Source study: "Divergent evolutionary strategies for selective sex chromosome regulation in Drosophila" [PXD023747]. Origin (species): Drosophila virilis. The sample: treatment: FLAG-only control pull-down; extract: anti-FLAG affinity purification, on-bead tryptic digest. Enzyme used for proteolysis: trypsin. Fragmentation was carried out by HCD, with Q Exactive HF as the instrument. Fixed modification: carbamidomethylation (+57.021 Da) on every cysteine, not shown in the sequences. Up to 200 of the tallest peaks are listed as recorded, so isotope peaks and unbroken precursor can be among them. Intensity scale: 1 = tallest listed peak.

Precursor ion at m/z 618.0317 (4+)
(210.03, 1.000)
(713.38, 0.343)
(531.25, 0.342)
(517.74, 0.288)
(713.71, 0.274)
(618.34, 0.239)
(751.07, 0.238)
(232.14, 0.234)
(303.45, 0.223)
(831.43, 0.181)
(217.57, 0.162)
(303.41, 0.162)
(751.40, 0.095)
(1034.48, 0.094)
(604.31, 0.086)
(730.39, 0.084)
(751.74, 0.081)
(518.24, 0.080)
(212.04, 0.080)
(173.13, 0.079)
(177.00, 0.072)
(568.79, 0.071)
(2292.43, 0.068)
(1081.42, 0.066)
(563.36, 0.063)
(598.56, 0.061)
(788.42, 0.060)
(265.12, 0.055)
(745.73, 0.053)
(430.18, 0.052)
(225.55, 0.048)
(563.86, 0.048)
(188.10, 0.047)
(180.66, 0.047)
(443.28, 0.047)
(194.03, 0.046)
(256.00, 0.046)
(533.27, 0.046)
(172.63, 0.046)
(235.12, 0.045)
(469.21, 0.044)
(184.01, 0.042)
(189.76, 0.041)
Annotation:
232.14 y2 +GR
531.25 y5 +PSN[Deamidated]
730.39 y7 +AK
831.43 y8 +T
533.27 y10^2 +AY
568.79 y11^2 +A
604.31 y12^2 +A
430.18 b3 +EYH
1081.42 b10-18
265.12 a2
Candidates:
- EYHPHSSSSSYAAAYTAKPSN[Deamidated]GR: 90%
Mods: deamidation on N21
Formula: C106H153N31O38
Theoretical neutral mass: 2468.0993 Da
Error: -0.6 ppm
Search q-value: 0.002
Source protein: Uncharacterized protein, isoform A (Dvir\GJ19941, B4LMZ0)
Protein positions: 337-359
Organism: Drosophila virilis
Neutral mass: 2468.098 Da